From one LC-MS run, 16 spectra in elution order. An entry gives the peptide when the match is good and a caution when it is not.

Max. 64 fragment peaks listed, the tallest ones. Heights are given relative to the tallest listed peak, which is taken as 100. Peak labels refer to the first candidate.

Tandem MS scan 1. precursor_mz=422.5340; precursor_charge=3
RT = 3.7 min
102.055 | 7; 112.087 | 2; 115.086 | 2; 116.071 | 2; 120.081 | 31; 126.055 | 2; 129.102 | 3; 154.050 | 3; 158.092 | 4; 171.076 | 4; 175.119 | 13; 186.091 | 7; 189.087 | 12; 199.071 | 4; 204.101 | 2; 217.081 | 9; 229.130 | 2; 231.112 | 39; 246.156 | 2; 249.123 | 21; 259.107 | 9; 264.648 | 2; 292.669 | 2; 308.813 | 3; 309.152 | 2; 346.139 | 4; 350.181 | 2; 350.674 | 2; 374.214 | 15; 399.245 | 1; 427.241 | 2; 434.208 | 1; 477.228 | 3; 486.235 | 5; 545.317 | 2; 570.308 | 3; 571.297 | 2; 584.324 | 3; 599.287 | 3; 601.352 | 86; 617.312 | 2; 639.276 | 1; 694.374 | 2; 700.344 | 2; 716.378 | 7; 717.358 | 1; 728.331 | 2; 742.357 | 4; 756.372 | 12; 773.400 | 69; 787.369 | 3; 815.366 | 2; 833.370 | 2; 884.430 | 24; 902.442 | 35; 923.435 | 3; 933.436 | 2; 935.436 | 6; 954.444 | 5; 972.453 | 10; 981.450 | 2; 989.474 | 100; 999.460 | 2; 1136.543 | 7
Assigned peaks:
175.12  y1 +R
246.16  y2 +A
374.21  y4 +GA
601.35  y6 +AR
716.38  y7 +D
773.40  y8 +G
902.44  y9 +E
989.47  y10 +S
1136.54  y11 +F
158.09  y1-NH3
229.13  y2-NH3
584.32  y6-NH3
292.67  y6-NH3 2+
350.18  y7-NH3 2+
756.37  y8-NH3
884.43  y9-H2O
972.45  y10-NH3
486.24  y10-H2O 2+
259.11  b2-H2O
346.14  b3-H2O
102.06  a1
249.12  a2
189.09  internal-SE-CO
199.07  internal-SE-H2O
217.08  internal-SE
112.09  imm(R-NH3)
120.08  imm(F)
Plausible peptides:
#1 EFSEGDARGAAR (very strong)
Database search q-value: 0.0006

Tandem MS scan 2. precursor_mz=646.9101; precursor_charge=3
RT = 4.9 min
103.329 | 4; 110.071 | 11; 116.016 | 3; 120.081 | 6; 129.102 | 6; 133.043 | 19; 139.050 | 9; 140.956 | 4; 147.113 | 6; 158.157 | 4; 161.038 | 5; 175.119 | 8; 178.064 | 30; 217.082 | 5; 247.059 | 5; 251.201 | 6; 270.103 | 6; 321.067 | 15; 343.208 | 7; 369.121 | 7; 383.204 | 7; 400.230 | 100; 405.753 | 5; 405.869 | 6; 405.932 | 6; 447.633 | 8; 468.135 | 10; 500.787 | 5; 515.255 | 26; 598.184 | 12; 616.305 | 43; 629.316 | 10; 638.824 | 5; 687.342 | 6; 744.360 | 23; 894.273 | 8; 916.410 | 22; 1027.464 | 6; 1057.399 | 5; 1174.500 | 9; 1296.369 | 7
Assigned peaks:
175.12  y1 +R
343.21  y3 +PA
400.23  y4 +G
515.26  y5 +D
616.31  y6 +T
687.34  y7 +A
744.36  y8 +G
916.41  y10 +GD
1174.50  y12 +EE
321.07  b2 +C(cam)C(cam)
468.14  b3 +F
894.27  b6 +C(cam)HE
447.63  b6 2+
598.18  b9 2+ +EGD
383.20  y4-NH3
133.04  a1
217.08  internal-TD
110.07  imm(H)
120.08  imm(F)
Plausible peptides:
#1 C(cam)C(cam)FC(cam)HEEGDGATDGPAR (very strong)
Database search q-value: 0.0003

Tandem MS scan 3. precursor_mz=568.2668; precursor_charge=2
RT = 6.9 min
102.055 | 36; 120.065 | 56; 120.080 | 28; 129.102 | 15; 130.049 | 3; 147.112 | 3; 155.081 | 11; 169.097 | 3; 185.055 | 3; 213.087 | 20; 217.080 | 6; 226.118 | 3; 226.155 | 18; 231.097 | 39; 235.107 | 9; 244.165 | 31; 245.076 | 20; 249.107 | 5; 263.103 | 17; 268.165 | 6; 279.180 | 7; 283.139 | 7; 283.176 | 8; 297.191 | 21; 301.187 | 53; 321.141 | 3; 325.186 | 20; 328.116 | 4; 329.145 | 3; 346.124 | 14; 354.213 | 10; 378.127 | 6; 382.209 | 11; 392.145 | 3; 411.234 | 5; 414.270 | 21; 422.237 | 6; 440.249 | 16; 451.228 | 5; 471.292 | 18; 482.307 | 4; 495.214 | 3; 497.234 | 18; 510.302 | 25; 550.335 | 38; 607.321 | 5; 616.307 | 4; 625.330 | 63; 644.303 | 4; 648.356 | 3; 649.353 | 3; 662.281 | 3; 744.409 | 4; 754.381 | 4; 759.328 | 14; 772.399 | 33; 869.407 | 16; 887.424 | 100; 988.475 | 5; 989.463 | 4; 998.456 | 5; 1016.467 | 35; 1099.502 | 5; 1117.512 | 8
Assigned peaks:
120.07  y1 +T
249.11  y2 +E
226.16  b2 +KP
297.19  b3 +A
354.21  b4 +G
411.23  b5 +G
510.30  b6 +V
625.33  b7 +D
772.40  b8 +F
887.42  b9 +D
1016.47  b10 +E
102.06  y1-H2O
231.10  y2-H2O
346.12  y3-H2O
279.18  b3-H2O
607.32  b7-H2O
754.38  b8-H2O
869.41  b9-H2O
998.46  b10-H2O
482.31  a6
988.48  a10
169.10  internal-PA
217.08  internal-DE-CO
226.12  internal-PAG
235.11  internal-DF-CO
245.08  internal-DE
263.10  internal-DF
283.14  internal-PAGG
329.15  internal-GGVD
378.13  internal-DFD
382.21  internal-PAGGV
392.15  internal-FDE
497.23  internal-PAGGVD
120.08  imm(F)
Plausible peptides:
#1 KPAGGVDFDET (very strong)
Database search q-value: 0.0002

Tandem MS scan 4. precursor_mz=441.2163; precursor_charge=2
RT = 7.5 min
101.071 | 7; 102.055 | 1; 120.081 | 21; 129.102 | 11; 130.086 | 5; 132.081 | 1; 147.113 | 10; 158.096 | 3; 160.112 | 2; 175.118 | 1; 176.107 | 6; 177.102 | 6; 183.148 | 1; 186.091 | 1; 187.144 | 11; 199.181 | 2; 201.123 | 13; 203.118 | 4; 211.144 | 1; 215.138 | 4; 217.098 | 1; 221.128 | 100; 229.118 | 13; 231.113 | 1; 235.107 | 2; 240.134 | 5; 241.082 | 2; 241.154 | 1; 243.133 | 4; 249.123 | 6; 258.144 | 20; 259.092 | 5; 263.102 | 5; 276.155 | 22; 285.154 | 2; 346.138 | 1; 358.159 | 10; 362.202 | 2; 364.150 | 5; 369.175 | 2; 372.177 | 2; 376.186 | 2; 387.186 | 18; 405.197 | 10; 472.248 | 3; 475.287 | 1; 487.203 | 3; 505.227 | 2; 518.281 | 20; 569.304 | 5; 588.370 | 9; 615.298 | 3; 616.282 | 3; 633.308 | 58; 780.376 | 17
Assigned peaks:
147.11  y1 +K
276.16  y2 +E
405.20  y3 +E
518.28  y4 +L
633.31  y5 +D
780.38  y6 +F
249.12  b2 +TF
364.15  b3 +D
129.10  y1-H2O
130.09  y1-NH3
258.14  y2-H2O
387.19  y3-H2O
615.30  y5-H2O
616.28  y5-NH3
231.11  b2-H2O
346.14  b3-H2O
221.13  a2
201.12  internal-DL-CO
215.14  internal-LE-CO
229.12  internal-DL
235.11  internal-FD-CO
241.08  internal-EE-H2O
243.13  internal-LE
259.09  internal-EE
263.10  internal-FD
358.16  internal-DLE
372.18  internal-LEE
376.19  internal-FDL
487.20  internal-DLEE
505.23  internal-FDLE
102.06  imm(E)
120.08  imm(F)
Plausible peptides:
#1 TFDLEEK (moderate)
#2 TFDIEEK (very weak)
The I/L forms fit the peaks equally well.

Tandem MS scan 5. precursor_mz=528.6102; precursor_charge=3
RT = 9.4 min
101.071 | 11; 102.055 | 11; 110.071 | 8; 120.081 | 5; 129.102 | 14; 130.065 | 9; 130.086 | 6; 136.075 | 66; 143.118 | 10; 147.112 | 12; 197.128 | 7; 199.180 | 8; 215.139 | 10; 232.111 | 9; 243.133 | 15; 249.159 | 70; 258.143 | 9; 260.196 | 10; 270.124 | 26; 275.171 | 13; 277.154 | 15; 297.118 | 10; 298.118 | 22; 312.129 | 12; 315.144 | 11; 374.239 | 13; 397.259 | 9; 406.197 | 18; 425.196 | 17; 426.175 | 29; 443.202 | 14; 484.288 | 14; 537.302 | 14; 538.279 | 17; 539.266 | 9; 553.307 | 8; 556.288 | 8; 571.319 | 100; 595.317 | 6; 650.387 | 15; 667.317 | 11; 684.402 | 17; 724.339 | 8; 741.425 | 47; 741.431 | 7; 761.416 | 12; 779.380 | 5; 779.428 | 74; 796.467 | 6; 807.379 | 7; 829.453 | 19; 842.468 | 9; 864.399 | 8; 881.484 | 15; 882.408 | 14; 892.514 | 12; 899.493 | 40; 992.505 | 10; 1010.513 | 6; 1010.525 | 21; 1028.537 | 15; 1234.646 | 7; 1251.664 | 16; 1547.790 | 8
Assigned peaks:
147.11  y1 +K
260.20  y2 +L
397.26  y3 +H
484.29  y4 +S
571.32  y5 +S
684.40  y6 +I
741.43  y7 +G
842.47  y8 +T
899.49  y9 +G
1028.54  y10 +E
315.14  b2 +QW
443.20  b3 +Q
556.29  b4 +I
129.10  y1-H2O
130.09  y1-NH3
553.31  y5-H2O
277.15  y5-H2O 2+
881.48  y9-H2O
1010.53  y10-H2O
1251.66  y12-H2O
298.12  b2-NH3
425.20  b3-H2O
426.18  b3-NH3
538.28  b4-H2O
539.27  b4-NH3
667.32  b5-H2O
724.34  b6-H2O
882.41  b8-H2O
101.07  a1
215.14  internal-IE-CO
243.13  internal-IE
258.14  internal-GIS
312.13  internal-SSH
102.06  imm(E)
110.07  imm(H)
Plausible peptides:
#1 QWQIEGTGISSHLK (very strong)
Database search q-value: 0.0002

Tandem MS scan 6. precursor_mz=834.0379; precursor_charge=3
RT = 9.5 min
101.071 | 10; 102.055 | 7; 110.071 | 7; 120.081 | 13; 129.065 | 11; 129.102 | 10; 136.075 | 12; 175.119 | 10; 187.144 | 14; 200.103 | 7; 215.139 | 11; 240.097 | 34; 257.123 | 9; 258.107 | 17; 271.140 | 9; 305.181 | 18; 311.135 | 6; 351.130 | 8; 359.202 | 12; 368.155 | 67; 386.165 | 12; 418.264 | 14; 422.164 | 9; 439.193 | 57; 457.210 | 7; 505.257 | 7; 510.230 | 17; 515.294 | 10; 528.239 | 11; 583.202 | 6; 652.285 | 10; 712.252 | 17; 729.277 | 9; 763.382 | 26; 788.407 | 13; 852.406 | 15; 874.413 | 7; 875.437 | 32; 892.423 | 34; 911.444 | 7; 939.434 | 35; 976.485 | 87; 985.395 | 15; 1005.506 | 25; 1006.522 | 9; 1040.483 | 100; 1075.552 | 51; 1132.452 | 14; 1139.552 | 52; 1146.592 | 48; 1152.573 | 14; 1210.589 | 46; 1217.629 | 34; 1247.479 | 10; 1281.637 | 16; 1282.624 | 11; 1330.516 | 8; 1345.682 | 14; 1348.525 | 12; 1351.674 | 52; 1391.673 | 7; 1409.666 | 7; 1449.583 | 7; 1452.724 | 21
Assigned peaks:
305.18  y3 +GTK
418.26  y4 +I
763.38  y7 +SEE
892.42  y8 +E
1005.51  y9 +L
1152.57  y10 +F
712.25  b6
1132.45  b9 +KYE
1247.48  b10 +D
1348.53  b11 +T
129.10  y1-H2O
874.41  y8-H2O
985.40  b8-H2O
1330.52  b11-H2O
102.06  imm(E)
110.07  imm(H)
120.08  imm(F)
136.08  imm(Y)
Plausible peptides:
#1 DSEHNEKYEDTFLESEEIGTK (very strong)
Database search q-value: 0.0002

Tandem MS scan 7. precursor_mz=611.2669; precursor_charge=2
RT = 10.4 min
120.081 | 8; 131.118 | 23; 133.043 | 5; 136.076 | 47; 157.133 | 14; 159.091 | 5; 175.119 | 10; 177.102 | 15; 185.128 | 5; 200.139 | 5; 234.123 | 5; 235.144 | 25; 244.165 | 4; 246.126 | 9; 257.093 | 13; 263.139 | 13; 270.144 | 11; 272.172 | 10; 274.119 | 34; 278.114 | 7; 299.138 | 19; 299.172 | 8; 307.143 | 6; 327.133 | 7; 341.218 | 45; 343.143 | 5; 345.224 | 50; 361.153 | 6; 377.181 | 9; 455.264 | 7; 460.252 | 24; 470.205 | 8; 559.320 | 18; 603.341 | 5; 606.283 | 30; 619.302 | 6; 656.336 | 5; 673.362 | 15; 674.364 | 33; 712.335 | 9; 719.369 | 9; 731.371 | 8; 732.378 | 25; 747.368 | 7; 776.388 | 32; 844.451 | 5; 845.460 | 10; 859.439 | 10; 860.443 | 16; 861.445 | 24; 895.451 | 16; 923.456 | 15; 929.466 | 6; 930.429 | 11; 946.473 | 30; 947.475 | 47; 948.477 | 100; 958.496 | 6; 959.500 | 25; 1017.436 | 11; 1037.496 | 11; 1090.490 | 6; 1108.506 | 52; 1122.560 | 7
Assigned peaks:
307.14  y2 +C(cam)K
470.21  y3 +Y
712.34  y5 +LE
1017.44  y8 +SSM
274.12  b3-H2O
361.15  b4-H2O
177.10  a2
120.08  imm(F)
133.04  imm(C(cam))
136.08  imm(Y)
Plausible peptides:
#1 GFSSMLEYC(cam)K (strong)
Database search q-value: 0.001

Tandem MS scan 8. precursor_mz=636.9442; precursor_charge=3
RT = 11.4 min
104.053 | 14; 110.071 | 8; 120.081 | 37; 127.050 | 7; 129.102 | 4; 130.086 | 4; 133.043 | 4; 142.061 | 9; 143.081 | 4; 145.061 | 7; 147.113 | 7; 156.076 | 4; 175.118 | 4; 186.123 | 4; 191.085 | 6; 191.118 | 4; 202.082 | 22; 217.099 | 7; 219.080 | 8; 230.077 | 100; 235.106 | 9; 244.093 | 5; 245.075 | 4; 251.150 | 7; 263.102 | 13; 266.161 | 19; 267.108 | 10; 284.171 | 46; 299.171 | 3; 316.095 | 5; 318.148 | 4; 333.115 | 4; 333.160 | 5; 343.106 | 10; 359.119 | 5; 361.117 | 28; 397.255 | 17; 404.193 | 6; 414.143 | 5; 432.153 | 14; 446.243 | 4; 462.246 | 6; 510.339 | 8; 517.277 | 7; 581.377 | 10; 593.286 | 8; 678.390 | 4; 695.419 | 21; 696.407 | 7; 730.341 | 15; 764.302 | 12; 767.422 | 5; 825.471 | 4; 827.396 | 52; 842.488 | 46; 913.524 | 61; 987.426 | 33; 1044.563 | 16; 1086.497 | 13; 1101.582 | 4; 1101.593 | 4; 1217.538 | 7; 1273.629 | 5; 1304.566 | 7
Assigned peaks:
175.12  y1 +R
462.25  y3 +TW
593.29  y4 +M
730.34  y5 +H
827.40  y6 +P
987.43  y7 +C(cam)
1086.50  y8 +V
1217.54  y9 +M
1304.57  y10 +S
263.10  b2 +FD
235.11  a2
318.15  internal-VSM
359.12  internal-DEN
104.05  imm(M)
110.07  imm(H)
120.08  imm(F)
133.04  imm(C(cam))
Plausible peptides:
#1 FDENVSMVC(cam)PHMTWR (very strong)
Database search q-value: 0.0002

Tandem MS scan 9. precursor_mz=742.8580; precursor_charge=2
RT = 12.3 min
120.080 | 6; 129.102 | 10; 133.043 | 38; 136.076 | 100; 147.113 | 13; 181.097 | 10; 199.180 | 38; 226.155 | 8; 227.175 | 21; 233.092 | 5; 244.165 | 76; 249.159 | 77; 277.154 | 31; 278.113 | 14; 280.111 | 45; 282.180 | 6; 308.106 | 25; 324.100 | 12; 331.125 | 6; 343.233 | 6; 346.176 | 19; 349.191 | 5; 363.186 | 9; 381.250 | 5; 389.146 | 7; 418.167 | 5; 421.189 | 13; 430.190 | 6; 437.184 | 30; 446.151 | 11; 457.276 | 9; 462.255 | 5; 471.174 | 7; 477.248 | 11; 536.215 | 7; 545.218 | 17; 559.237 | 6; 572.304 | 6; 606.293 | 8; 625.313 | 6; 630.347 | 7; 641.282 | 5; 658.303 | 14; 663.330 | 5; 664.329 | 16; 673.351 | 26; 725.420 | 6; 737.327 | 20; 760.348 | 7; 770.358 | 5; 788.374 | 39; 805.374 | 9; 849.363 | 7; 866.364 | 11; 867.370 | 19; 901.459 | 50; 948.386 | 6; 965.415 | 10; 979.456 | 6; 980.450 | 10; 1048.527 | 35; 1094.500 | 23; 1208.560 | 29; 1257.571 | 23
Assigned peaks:
147.11  y1 +K
244.17  y2 +P
343.23  y3 +V
457.28  y4 +N
572.30  y5 +D
673.35  y6 +T
788.37  y7 +D
901.46  y8 +L
1048.53  y9 +F
1208.56  y10 +C(cam)
277.15  b2 +LY
437.18  b3 +C(cam)
129.10  y1-H2O
226.16  y2-H2O
249.16  a2
280.11  internal-C(cam)F-CO
308.11  internal-C(cam)F
324.10  internal-YC(cam)
331.13  internal-TDN
421.19  internal-C(cam)FL
430.19  internal-TDNV
446.15  internal-DTDN
536.22  internal-C(cam)FLD
120.08  imm(F)
133.04  imm(C(cam))
136.08  imm(Y)
Plausible peptides:
#1 LYC(cam)FLDTDNVPK (very strong)
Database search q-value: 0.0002

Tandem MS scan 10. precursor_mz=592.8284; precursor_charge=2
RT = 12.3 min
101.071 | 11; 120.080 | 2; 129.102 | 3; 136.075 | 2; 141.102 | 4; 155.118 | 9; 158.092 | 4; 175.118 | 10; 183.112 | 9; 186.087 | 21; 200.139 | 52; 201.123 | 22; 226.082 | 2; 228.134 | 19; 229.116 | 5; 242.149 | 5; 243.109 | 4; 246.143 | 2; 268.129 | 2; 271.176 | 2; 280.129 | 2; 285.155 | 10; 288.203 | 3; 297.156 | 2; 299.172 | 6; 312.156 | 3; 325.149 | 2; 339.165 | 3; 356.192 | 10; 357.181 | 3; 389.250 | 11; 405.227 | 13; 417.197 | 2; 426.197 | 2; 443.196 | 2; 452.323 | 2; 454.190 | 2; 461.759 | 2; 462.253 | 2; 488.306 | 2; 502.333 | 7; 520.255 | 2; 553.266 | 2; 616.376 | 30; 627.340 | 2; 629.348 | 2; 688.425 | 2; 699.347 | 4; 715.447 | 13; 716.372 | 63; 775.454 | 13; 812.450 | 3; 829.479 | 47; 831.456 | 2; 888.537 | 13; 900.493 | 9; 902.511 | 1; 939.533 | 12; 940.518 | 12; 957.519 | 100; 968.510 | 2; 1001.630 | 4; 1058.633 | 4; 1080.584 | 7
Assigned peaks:
175.12  y1 +R
405.23  y3 +MV
520.26  y4 +D
716.37  y6 +PV
900.49  y8 +AL
957.52  y9 +G
228.13  b2 +NI
285.16  b3 +G
356.19  b4 +A
158.09  y1-NH3
699.35  y6-NH3
268.13  b3-NH3
339.17  b4-NH3
200.14  a2
242.15  internal-IGA
312.16  internal-PVD
443.20  internal-PVDM
Plausible peptides:
#1 NIGALPVDMVR (very strong)
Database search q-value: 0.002

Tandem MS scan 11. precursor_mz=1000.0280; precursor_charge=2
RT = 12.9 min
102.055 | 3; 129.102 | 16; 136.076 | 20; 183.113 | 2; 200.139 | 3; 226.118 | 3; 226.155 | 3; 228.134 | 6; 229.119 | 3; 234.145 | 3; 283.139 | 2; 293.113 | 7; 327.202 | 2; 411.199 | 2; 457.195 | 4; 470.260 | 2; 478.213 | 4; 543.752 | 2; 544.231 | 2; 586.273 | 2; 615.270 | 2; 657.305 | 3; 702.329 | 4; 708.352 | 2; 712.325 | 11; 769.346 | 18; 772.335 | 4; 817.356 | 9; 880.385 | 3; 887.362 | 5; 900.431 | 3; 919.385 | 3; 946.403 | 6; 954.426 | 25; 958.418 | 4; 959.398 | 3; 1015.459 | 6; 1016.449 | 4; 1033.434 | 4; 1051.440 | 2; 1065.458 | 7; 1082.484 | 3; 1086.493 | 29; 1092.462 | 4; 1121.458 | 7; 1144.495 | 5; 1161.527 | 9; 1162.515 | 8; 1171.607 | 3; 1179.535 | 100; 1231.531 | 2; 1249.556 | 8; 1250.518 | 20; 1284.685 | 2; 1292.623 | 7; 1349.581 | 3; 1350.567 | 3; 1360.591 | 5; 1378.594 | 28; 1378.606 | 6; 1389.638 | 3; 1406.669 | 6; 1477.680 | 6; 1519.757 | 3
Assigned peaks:
708.35  y6
1171.61  y10
1284.69  y11 +L
229.12  b2 +VE
129.10  y1-H2O
102.06  imm(E)
Plausible peptides:
#1 VEANSTLLNVHIVFEGEK (weak)
Apparently also in the isolation window: KPPMMSIDDAYEVLNLPQGQGPHDESK (3+, m/z 999.48): b2 226.16, y2 234.15, y4 478.21, y5 615.27, y6 712.33, y7 769.35, b8 900.43, y9 954.43, b9 1015.46, y10 1082.48, b10 1086.49, y11 1179.54, b11 1249.56, y12 1292.62, b12 1378.61, y13 1406.67, y14 1519.76

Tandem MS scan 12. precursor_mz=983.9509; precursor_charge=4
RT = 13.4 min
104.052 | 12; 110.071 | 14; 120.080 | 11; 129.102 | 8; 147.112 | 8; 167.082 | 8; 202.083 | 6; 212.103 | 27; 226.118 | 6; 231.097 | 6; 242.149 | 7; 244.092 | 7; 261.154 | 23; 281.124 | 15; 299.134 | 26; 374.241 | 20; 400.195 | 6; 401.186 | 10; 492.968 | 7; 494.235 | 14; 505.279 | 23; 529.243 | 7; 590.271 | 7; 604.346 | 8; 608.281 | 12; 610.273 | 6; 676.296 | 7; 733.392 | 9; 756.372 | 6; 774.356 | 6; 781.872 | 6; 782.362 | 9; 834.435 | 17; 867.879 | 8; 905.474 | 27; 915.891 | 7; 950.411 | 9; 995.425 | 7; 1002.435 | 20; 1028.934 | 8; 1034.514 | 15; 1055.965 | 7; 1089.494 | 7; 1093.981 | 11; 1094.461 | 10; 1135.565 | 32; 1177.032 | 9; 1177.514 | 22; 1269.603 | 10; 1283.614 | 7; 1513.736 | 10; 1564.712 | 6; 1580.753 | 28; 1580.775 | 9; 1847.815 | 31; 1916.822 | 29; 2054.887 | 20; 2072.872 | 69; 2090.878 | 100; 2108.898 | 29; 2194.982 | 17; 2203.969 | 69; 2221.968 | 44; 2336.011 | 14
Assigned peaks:
147.11  y1 +K
261.15  y2 +N
374.24  y3 +L
505.28  y4 +M
604.35  y5 +V
733.39  y6 +E
834.44  y7 +T
905.47  y8 +A
1034.51  y9 +E
1135.57  y10 +T
1580.75  y14
244.09  b2 +EN
494.24  b4 +IH
608.28  b5 +N
995.43  b8 +NC(cam)I
1847.82  b16
2108.90  b19 +SSS
2221.97  b20 +L
1177.03  b21 2+ +M
129.10  y1-H2O
781.87  y14-H2O 2+
782.36  y14-NH3 2+
590.27  b5-H2O
915.89  b16-NH3 2+
1916.82  b17-H2O
1002.44  b18-H2O 2+
2090.88  b19-H2O
2203.97  b20-H2O
2336.01  b21-NH3
202.08  internal-NS
212.10  internal-PN
231.10  internal-TE
242.15  internal-IQ
281.12  internal-PNS-H2O
299.13  internal-PNS
676.30  internal-PNSFTE
104.05  imm(M)
110.07  imm(H)
120.08  imm(F)
Plausible peptides:
#1 ENIHNNC(cam)IQDSLHTGNSSSLMPNSFTEATEVMLNK (very strong)
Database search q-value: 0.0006

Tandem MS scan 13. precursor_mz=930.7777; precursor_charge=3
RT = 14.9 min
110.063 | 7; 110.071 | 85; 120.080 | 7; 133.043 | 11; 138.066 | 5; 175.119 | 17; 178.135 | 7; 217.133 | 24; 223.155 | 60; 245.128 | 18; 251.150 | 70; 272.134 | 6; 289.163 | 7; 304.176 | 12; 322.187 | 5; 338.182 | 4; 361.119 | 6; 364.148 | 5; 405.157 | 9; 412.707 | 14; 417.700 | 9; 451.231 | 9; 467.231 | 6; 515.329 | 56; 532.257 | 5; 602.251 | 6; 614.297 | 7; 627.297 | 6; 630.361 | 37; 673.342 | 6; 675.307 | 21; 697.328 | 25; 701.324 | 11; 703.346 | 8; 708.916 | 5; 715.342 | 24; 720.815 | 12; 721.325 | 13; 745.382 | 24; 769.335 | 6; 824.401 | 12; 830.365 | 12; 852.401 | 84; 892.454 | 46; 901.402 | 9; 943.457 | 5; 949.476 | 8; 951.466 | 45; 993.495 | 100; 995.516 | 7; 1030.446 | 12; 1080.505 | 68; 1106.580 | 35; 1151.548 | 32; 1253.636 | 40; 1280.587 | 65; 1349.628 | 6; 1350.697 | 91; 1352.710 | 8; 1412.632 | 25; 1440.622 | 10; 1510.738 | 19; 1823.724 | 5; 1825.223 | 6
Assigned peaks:
175.12  y1 +R
289.16  y2 +N
515.33  y4 +LL
630.36  y5 +D
745.38  y6 +D
892.45  y7 +F
993.50  y8 +T
1106.58  y9 +L
1253.64  y10 +F
1350.70  y11 +P
1510.74  y12 +C(cam)
251.15  b2 +HL
322.19  b3 +A
451.23  b4 +E
614.30  b5 +Y
715.34  b6 +T
852.40  b7 +H
951.47  b8 +V
1080.51  b9 +E
1151.55  b10 +A
1280.59  b11 +E
1440.62  b12 +C(cam)
720.82  b12 2+
769.34  b13 2+ +P
272.13  y2-NH3
304.18  b3-H2O
697.33  b6-H2O
417.70  b7-H2O 2+
467.23  b8-H2O 2+
223.16  a2
824.40  a7
1412.63  a12
217.13  internal-PF-CO
245.13  internal-PF
338.18  internal-THV
361.12  internal-AEC(cam)
364.15  internal-AEY
405.16  internal-C(cam)PF
110.07  imm(H)
120.08  imm(F)
133.04  imm(C(cam))
Plausible peptides:
#1 HLAEYTHVEAEC(cam)PFLTFDDLLNR (very strong)
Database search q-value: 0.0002

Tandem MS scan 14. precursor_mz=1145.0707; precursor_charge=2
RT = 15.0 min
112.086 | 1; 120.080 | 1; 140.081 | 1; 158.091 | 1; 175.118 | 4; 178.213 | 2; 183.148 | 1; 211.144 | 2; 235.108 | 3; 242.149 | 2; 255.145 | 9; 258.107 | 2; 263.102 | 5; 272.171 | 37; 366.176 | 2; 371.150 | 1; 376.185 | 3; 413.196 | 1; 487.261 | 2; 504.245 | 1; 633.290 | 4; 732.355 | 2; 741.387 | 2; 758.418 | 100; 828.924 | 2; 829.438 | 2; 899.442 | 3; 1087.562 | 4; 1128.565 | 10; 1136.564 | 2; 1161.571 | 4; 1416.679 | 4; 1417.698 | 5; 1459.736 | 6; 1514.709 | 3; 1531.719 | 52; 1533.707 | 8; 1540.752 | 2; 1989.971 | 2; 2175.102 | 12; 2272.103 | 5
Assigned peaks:
175.12  y1 +R
272.17  y2 +P
758.42  y6
1128.57  y10
828.92  y14 2+
1087.56  y18 2+
263.10  b2 +DF
376.19  b3 +L
504.25  b4 +Q
633.29  b5 +E
732.36  b6 +V
1161.57  b9 +C(cam)LR
1416.68  b12 +PSA
1531.72  b13 +D
158.09  y1-NH3
255.15  y2-NH3
741.39  y6-NH3
1540.75  y13-NH3
235.11  a2
1136.56  precursor-NH3 2+
183.15  internal-PI-CO
211.14  internal-PI
242.15  internal-LQ
258.11  internal-QE
112.09  imm(R-NH3)
120.08  imm(F)
Plausible peptides:
#1 DFLQEVC(cam)LRPSADPIFEPR (very strong)
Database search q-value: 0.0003

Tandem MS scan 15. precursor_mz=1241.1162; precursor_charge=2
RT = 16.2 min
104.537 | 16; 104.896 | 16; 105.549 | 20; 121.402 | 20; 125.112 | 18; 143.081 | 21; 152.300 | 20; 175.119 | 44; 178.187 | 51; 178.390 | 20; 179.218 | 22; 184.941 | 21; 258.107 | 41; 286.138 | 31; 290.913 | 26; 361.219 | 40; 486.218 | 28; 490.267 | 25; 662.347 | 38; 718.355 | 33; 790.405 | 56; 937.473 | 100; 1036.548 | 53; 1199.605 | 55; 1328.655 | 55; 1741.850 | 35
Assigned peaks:
175.12  y1 +R
361.22  y3 +SV
490.27  y4 +E
662.35  y6 +AT
790.41  y8 +GA
937.47  y9 +F
1036.55  y10 +V
1199.61  y11 +Y
1328.66  y12 +E
143.08  b2 +AA
258.11  b3 +D
486.22  b5 +LD
Plausible peptides:
#1 AADLDVGVNGQIEYVFGAATESVR (very strong)
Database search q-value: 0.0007

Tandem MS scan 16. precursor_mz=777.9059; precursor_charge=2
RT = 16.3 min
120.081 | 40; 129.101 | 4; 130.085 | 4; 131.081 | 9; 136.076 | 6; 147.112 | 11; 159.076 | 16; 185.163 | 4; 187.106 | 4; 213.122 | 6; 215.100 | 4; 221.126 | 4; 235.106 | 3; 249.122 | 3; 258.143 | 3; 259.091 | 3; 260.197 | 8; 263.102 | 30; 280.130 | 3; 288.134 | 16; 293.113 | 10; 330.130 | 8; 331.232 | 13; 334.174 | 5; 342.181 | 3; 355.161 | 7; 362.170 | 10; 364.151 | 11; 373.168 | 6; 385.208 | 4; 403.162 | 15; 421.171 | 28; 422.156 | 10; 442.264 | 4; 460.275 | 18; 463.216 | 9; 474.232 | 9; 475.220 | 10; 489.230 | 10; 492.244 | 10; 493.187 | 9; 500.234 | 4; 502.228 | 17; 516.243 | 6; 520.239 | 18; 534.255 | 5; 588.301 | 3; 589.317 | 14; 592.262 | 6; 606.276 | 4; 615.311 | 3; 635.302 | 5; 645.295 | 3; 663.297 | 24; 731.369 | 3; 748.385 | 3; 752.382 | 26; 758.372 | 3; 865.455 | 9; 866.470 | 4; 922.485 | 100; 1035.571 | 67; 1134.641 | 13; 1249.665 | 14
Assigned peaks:
147.11  y1 +K
260.20  y2 +I
331.23  y3 +A
460.28  y4 +E
589.32  y5 +E
752.38  y6 +Y
922.49  y8 +GL
1035.57  y9 +I
1134.64  y10 +V
1249.67  y11 +D
159.08  b2 +GT
421.17  b4 +FD
520.24  b5 +V
129.10  y1-H2O
130.09  y1-NH3
442.26  y4-H2O
288.13  b3-H2O
403.16  b4-H2O
502.23  b5-H2O
615.31  b6-H2O
131.08  a2
492.24  a5
187.11  internal-DV-CO
215.10  internal-DV
221.13  internal-TF-CO
235.11  internal-FD-CO
249.12  internal-TF
259.09  internal-EE
263.10  internal-FD
293.11  internal-YE
330.13  internal-EEA
334.17  internal-GLY
362.17  internal-FDV
364.15  internal-TFD
385.21  internal-DVIG
422.16  internal-YEE
463.22  internal-TFDV
120.08  imm(F)
136.08  imm(Y)
Plausible peptides:
#1 GTFDVIGLYEEAIK (very strong)
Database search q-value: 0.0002

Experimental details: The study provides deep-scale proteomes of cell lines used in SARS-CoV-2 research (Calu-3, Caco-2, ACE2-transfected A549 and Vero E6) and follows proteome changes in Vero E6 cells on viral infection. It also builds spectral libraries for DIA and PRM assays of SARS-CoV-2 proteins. Peptides were produced with trypsin as the protease. MS used: Orbitrap Fusion Lumos.